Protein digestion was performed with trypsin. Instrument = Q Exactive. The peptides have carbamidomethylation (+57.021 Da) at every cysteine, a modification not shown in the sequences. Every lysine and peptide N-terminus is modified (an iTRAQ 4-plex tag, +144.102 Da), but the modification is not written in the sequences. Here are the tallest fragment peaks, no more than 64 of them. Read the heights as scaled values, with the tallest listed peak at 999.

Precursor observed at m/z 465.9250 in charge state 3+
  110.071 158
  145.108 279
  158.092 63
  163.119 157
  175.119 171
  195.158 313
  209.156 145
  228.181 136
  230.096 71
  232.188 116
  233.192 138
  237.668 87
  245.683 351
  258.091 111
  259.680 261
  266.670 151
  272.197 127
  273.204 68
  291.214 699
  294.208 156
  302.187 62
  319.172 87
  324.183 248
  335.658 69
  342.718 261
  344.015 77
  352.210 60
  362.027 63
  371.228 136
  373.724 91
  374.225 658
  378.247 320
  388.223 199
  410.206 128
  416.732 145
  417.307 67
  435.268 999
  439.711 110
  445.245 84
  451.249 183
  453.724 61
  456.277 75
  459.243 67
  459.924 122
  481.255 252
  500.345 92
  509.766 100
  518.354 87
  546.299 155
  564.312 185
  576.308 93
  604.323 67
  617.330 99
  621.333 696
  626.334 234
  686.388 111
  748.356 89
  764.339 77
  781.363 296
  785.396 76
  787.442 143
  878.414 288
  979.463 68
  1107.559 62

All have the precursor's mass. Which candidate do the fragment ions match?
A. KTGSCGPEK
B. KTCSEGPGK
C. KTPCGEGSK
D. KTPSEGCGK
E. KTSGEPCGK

C; KTPCGEGSK.

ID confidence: high
Fragment assignments: {"whole tag": 145.11, "b(1) 2+": 209.16, "internal PC-CO": 230.10, "internal PC": 258.09, "b(2) 2+": 259.68, "y(1)-H2O": 273.20, "y(1)": 291.21, "y(2)": 378.25, "b(4) 2+": 388.22, "b(5) 2+": 416.73, "b(1)": 417.31, "y(3)": 435.27, "y(7) 2+": 439.71, "precursor-H2O 3+": 459.92, "b(6) 2+": 481.26, "b(2)-H2O": 500.35, "b(7) 2+": 509.77, "b(2)": 518.35, "y(4)-H2O": 546.30, "y(4)": 564.31, "y(5)": 621.33, "y(6)-NH3": 764.34, "y(6)": 781.36, "y(7)": 878.41, "y(8)": 979.46}